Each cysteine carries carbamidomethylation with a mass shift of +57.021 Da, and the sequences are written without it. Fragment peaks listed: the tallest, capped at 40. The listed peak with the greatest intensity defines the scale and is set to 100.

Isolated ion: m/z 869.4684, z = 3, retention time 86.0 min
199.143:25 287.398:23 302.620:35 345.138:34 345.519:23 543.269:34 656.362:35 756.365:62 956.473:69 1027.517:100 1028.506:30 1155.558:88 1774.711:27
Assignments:
756.37  y6
956.47  y8 +TV
1027.52  y9 +A
1155.56  y10 +Q
199.14  b2 +VV
543.27  b6
656.36  b7 +I
345.14  int(DASA)
Proposed peptides: {"VVDASAIPLVSTANLQATVYAFAER": "90%"}
Chemical formula: C117H188N30O37 | Calculated mass: 2605.3752 Da | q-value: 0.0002 | Protein: Glucose-methanol-choline oxidoreductase N-terminal domain-containing protein (ASPBRDRAFT_44564, A0A1L9UFG4) | Residues: 564-588 | Organism: Aspergillus brasiliensis | Measured neutral mass: 2605.383 Da

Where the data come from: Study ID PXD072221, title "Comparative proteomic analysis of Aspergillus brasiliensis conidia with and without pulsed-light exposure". This one is from Aspergillus brasiliensis CBS 101740. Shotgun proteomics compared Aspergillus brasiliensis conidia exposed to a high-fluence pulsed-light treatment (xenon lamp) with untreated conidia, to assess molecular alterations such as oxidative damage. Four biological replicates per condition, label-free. Proteins were cut into peptides with trypsin. Analysis was carried out on Q Exactive HF.